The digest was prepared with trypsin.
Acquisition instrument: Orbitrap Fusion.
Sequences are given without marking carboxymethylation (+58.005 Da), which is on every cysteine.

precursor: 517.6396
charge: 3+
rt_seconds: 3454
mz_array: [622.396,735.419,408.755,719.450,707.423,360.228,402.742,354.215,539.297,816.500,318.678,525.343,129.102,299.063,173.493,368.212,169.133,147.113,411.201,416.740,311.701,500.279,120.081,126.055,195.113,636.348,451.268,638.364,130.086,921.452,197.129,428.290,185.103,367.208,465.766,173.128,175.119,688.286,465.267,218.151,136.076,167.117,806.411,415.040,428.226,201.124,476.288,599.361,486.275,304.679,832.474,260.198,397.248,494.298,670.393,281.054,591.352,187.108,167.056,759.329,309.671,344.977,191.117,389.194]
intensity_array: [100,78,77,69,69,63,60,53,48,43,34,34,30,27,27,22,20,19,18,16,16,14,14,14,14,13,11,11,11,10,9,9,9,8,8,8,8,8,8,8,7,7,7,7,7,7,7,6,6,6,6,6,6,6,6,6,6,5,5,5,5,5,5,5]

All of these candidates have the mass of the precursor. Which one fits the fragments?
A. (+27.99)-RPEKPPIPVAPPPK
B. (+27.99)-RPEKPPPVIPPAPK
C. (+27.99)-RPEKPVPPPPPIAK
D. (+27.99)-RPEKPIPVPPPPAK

Candidate C. Series b and y, matched ions: 7 for A, 10 for B, 20 for C and 7 for D.

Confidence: 85%
Peak assignments:
622.396 → y6
735.419 → b6
408.755 → y8 2+
719.450 → y7
707.423 → a6
360.228 → y7 2+
539.297 → b4
816.500 → y8
318.678 → b5 2+
525.343 → y5
129.102 → y1-H2O
368.212 → b6 2+
169.133 → int(PV-CO)
147.113 → y1
411.201 → b3
416.740 → b7 2+
311.701 → y6 2+
195.113 → int(PP)
636.348 → b5
130.086 → y1-NH3
197.129 → int(PV)
428.290 → y4
185.103 → b1
465.766 → b8 2+ isotope
465.267 → b8 2+
218.151 → y2
167.117 → int(PP-CO)
201.124 → y2-NH3
476.288 → int(PPPIA)
599.361 → int(PPPPPI)
486.275 → int(PPPPP)
832.474 → b7
309.671 → b5-H2O 2+